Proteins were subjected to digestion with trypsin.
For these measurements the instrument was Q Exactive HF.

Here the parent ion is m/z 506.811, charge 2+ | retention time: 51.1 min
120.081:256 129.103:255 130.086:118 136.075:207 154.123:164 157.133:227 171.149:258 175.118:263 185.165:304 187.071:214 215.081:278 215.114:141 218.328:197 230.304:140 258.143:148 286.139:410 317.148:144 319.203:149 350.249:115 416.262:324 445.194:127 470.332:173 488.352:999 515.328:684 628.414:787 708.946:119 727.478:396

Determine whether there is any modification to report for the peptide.
None to report.

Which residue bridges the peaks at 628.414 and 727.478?
A gap of 99.064 fits valine (V), residue mass 99.068.

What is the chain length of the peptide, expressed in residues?
10 residues long.

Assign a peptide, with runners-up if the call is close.
ADVVLVAIGR (secure, 99%)

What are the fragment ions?
175.118 -> y1, 416.262 -> y4, 515.328 -> y5, 628.414 -> y6, 727.478 -> y7, 187.071 -> b2, 286.139 -> b3, 215.114 -> y2-NH3, 258.143 -> a3

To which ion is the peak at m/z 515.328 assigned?
Peak at m/z 515.328, assigned y5: the last 5 residues (VAIGR), charge 1+.

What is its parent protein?
Dihydrolipoyl dehydrogenase (An07g06840, A0A254UGC9, Aspergillus niger), residues 312 to 321; it is shared, with other genes numbering 5.

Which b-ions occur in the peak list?
b2 and b3.

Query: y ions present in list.
y1, y4, y5, y6 and y7.